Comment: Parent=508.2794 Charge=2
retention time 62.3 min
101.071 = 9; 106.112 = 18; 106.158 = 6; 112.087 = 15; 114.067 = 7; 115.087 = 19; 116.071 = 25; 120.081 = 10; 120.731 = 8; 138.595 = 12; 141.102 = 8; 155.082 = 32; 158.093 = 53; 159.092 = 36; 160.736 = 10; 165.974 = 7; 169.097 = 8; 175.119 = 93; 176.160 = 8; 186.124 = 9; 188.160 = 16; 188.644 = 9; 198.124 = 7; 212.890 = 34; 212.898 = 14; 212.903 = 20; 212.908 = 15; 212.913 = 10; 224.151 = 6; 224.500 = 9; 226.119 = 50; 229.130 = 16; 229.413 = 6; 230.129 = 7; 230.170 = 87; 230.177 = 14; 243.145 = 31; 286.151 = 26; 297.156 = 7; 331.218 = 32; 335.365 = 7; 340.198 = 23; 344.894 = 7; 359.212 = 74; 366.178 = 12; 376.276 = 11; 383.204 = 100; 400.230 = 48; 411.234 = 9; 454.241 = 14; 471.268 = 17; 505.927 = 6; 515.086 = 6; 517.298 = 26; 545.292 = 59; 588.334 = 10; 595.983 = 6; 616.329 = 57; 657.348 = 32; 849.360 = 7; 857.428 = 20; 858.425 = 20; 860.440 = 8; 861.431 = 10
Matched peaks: 383.204 is y4-NH3, 175.119 is y1, 230.170 is cleaved tag, 359.212 is b1, 545.292 is b2, 616.329 is b3, 158.093 is y1-NH3, 226.119 is APG internal, 400.230 is y4, 159.092 is immonium W, 657.348 is y6, 155.082 is PG internal, 331.218 is a1, 517.298 is a2, 286.151 is y3-NH3, 471.268 is y5, 229.130 is y2-NH3, 112.087 is immonium R-NH3, 454.241 is y5-NH3, 588.334 is a3, 169.097 is AP internal, 141.102 is AP-CO internal, 297.156 is APGA internal
Suggested sequence: [+229.1629]-EWAPGAR
ID confidence: 0.98
Competing matches: nothing close
Mods: a TMT 6/10/11-plex tag on the N-terminus; Calculated monoisotopic mass: 1014.5450 Da; Precursor mass error: -0.7 ppm; Share of listed intensity explained: 64%

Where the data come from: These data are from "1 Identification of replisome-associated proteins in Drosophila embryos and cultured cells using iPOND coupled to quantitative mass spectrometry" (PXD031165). Sample species: Drosophila melanogaster. iPOND (isolation of proteins on nascent DNA) coupled to TMT quantitative proteomics was used to identify replication fork-associated proteins in post-MZT Drosophila embryos and cultured S2 cells. EdU pulse-labelled samples were compared with thymidine chase controls across biological replicates multiplexed in one TMT experiment per system. The protein sample was treated with trypsin for digestion. Peptide fragmentation: HCD.